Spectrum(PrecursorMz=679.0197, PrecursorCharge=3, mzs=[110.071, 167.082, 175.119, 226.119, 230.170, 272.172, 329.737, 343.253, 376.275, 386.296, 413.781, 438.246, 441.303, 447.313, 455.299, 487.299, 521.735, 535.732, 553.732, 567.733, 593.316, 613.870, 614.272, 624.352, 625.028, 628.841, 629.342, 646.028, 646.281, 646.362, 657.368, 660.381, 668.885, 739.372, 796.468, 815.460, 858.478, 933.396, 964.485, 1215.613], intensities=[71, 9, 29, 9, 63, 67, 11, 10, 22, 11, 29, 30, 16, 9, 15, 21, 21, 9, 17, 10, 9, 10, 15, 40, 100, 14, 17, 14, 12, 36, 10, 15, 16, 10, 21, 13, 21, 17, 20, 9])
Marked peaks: y1 +R = 175.119 | y2 +P = 272.172 | b2^2 +(+229.16)-AK(+229.16) = 329.737 | b4^2 +PA = 413.781 | b5^2 +M(+15.99) = 487.299 | b8^2 +PQD = 657.368 | y4-H3PO4 = 438.246 | y6-H3PO4 = 624.352 | y7-H3PO4 = 739.372 | y9-H3PO4 = 964.485 | p-H3PO4^3 = 646.362 | cleaved tag = 230.170
Likeliest peptide: (+229.16)-AK(+229.16)PAM(+15.99)PQDSVPS(+79.97)PR
Match probability: 0.98
Alternatives: none in contention
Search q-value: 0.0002 | Protein: ATP-citrate synthase (Acly, P16638) | Residues: 469-482 | Protein's organism: Rattus norvegicus | Measured neutral mass: 2034.037 Da | Residues the ladder does not order: A1-K2, P3-A4, P6-D8, S9-S12

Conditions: The sample originates from Rattus norvegicus. Experimental condition: strain: INS-1E; material: cell lysate; medium: Krebs-Ringer bicarbonate HEPES buffer; extract: TiO2 phosphopeptide-enriched; multiplexed conditions: high glucose 16.7 mM and low glucose 2.5 mM at 5, 30 and 60 min. Proteolysis: trypsin. The instrument used was LTQ Orbitrap Elite.